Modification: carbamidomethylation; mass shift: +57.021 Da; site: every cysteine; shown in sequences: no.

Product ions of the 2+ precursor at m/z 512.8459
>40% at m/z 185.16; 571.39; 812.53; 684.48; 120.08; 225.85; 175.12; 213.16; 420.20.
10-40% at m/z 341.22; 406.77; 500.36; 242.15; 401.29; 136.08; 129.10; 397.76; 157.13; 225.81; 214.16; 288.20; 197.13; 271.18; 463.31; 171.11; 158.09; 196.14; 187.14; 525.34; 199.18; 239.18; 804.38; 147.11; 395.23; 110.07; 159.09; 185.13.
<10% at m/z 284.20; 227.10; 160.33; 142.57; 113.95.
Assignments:
mz,ion
175.12,y1 +R
288.20,y2 +L
401.29,y3 +I
500.36,y4 +V
571.39,y5 +A
684.48,y6 +I
812.53,y7 +Q
406.77,y7++
463.31,y8++ +L
213.16,b2 +VL
341.22,b3 +Q
525.34,b5 +IA
158.09,y1-NH3
271.18,y2-NH3
185.16,a2
157.13,int(IA-CO)
171.11,int(AV)
185.13,int(IA)
214.16,int(LQ-CO)
242.15,int(LQ)
284.20,int(IAV)
Leading candidate: VLQIAVILR (confident)
Formula: C48H89N13O11
Monoisotopic mass: 1023.6805 Da
Precursor mass error: -3.1 ppm
Share of listed intensity explained: 65%
Organism: Homo sapiens
Precursor neutral mass: 1023.677 Da
Residues the ladder does not order: none

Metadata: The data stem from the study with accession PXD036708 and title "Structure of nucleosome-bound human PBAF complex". Organism: Homo sapiens. Sample conditions: strain: Expi293F; material: purified recombinant PBAF complex bound to acetylated nucleosome; treatment: DSS cross-linking with ADP-BeF3. Enzymatic digestion was performed using trypsin. Mass spectrometer Q Exactive, fragmentation HCD.